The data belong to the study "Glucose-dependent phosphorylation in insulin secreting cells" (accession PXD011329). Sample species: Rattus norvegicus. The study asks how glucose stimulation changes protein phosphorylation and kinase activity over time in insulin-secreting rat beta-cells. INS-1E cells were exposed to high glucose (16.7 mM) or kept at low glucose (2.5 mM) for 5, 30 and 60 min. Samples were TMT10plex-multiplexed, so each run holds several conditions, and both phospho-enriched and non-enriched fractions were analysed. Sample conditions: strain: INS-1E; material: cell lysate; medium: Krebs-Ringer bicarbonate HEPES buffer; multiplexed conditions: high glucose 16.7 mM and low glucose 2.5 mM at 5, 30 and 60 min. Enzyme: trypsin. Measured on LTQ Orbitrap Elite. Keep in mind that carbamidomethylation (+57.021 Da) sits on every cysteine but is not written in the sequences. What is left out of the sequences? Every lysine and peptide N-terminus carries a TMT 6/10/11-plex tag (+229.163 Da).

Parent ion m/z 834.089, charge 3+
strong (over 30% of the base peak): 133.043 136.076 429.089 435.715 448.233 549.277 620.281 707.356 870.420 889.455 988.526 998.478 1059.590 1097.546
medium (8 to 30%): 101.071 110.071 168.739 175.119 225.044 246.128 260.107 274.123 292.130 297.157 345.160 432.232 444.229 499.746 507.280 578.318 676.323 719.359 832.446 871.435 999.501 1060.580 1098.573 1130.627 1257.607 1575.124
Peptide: NYAEYQVCLAAVGLVGDLCR
Probability correct: 0.99
Mods: only the fixed ones; Elemental formula: C106[13C]4H175N28[15N]O33S2; Theoretical neutral mass: 2499.2453 Da; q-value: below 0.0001; From protein: Importin subunit beta-1 (Kpnb1, F2Z3Q8); Location: 660-679; Observed mass: 2499.245 Da; Order taken from the database: N1-Y2, C8-A11, G13-V15, G16-D17, L18-C19
Fragment ions: imm Q 101.071; imm C(cam) 133.043; imm Y 136.076; y(1) 175.119; int CL-CO 246.128; int VC 260.107; int CL 274.123; int YQ 292.130; int CLA 345.160; int VCLA 444.229; y(3) 448.233; b(2) 507.280; b(3) 578.318; y(5) 620.281; b(4) 707.356; b(5) 870.420; y(8) 889.455; y(9) 988.526; b(6) 998.478; b(7) 1097.546